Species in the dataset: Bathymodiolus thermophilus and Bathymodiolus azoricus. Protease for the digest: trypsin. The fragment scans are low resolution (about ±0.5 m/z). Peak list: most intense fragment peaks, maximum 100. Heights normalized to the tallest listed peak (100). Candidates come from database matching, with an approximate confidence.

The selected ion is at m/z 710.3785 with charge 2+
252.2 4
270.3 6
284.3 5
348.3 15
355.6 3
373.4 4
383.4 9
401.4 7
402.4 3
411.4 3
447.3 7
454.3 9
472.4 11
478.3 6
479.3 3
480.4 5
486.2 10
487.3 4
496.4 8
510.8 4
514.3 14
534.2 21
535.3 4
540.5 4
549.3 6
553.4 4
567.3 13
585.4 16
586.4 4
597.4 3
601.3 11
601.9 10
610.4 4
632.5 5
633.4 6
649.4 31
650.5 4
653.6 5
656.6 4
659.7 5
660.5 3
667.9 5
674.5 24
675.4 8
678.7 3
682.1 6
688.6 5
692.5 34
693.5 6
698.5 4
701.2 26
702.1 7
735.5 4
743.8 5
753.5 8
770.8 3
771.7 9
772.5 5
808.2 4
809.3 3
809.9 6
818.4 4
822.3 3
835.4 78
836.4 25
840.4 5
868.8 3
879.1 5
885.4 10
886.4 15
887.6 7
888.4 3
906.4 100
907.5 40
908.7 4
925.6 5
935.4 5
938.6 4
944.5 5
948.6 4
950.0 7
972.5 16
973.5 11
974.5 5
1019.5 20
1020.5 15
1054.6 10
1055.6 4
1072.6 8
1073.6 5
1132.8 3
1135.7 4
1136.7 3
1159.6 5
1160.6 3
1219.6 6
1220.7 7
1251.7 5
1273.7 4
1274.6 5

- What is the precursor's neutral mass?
  1418.742 Da, which is the difference m/z − 1.00728 multiplied by 2.

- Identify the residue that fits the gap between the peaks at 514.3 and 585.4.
  With a residue mass of 71.0, alanine (A) matches the gap of 71.1.

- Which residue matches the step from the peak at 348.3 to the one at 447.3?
  Between the peaks lies a gap of 99.0, matching valine (V), for which the residue mass is 99.1.

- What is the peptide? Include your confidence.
  LSSLLAWDSVSNK, probability 99%

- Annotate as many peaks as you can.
  348.3: y3; 447.3: y4; 534.2: y5; 649.4: y6; 835.4: y7; 906.4: y8; 1019.5: y9; 1219.6: y11; 514.3: b5; 585.4: b6; 886.4: b8; 973.5: b9; 1072.6: b10; 1159.6: b11; 1273.7: b12; 818.4: y7-NH3; 601.3: y11-H2O^2; 496.4: b5-H2O; 567.3: b6-H2O; 753.5: b7-H2O; 1054.6: b10-H2O; 486.2: a5; 701.2: parent-H2O^2; 535.3: y5 iso1; 586.4: b6 iso1; 650.5: y6 iso1; 836.4: y7 iso1; 887.6: b8 iso1; 907.5: y8 iso1; 974.5: b9 iso1; 1020.5: y9 iso1; 1055.6: b10-H2O iso1; 1073.6: b10 iso1; 1160.6: b11 iso1

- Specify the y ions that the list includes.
  y3, y4, y5, y6, y7, y8, y9 and y11.

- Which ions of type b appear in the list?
  b5, b6, b8, b9, b10, b11 and b12.

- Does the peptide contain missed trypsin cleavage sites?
  None present.

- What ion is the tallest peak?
  The ion at m/z 906.4 is y8, corresponding to the last 8 residues (AWDSVSNK), charge 1+.